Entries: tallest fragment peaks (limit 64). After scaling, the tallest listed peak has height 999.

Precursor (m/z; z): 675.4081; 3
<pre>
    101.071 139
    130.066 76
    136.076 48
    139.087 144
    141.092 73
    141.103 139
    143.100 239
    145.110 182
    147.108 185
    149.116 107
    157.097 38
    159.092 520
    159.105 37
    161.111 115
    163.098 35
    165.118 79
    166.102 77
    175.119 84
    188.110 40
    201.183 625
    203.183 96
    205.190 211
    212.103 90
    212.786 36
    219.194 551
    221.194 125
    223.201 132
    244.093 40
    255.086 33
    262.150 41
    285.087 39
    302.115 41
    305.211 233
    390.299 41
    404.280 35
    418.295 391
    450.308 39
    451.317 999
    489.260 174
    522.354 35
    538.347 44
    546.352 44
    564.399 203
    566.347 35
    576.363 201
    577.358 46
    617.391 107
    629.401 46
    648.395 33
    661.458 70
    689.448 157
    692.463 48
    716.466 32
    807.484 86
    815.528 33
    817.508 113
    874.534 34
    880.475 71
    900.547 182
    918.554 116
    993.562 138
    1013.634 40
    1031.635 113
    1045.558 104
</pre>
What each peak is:
101.071 immonium Q
159.092 immonium W
305.211 cleaved tag
390.299 a_1
418.295 b_1
451.317 y_1
564.399 y_2
576.363 b_3
661.458 a_4
689.448 b_4
692.463 y_3
807.484 y_4
817.508 b_5
900.547 b_6-H2O
918.554 b_6
993.562 y_5
1013.634 b_7-H2O
1031.635 b_7
Matches:
- [+304.2054]-LTGLQTLWDQIK[+304.2054]	strong
Elemental formula: C79[13C]14H154N22[15N]2O25
Theoretical neutral mass: 2023.1927 Da
Precursor mass error: +4.8 ppm
Protein match: Spectrin beta chain (A0A3Q1EEU2)
Location: 1486-1497

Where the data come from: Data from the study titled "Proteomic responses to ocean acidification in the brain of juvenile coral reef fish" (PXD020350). Species sampled: Acanthochromis polyacanthus. The peptides result from digestion with trypsin. Instrument | Q Exactive HF.